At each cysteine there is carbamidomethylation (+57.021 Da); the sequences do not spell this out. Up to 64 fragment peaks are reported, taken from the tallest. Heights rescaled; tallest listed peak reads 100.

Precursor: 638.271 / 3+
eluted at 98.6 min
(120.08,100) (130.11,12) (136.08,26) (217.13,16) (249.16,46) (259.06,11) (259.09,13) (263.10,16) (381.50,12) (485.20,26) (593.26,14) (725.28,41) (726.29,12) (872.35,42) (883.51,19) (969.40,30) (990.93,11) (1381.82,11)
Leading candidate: YIEEFDFPFCDESSK
Confidence: toss-up, 60%
Also possible: anything else - toss-up, 40%
Precursor neutral mass: 1911.791 Da
Peak annotations:
(120.08,100)(imm. F) (130.11,12)(n/a) (136.08,26)(imm. Y) (217.13,16)(n/a) (249.16,46)(a2) (259.06,11)(n/a) (259.09,13)(int(EE)) (263.10,16)(int(FD)) (381.50,12)(n/a) (485.20,26)(y8(2+)) (593.26,14)(n/a) (725.28,41)(y6) (726.29,12)(n/a) (872.35,42)(y7) (883.51,19)(n/a) (969.40,30)(y8) (990.93,11)(n/a) (1381.82,11)(n/a)

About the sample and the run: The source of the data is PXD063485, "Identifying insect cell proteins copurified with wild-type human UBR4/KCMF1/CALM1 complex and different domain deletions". The analysed material came from Trichoplusia ni. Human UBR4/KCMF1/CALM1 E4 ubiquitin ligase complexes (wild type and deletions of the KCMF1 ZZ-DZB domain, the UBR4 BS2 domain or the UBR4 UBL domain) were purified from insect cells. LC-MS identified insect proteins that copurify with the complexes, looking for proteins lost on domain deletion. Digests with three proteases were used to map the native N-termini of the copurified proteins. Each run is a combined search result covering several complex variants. Sample details: strain: High Five cells; material: purified recombinant human UBR4/KCMF1/CALM1 complex with copurified insect proteins; extract: HisTrap affinity and size-exclusion purification. The digest was prepared with trypsin. Instrument: Orbitrap Exploris 480 (fragmentation by HCD).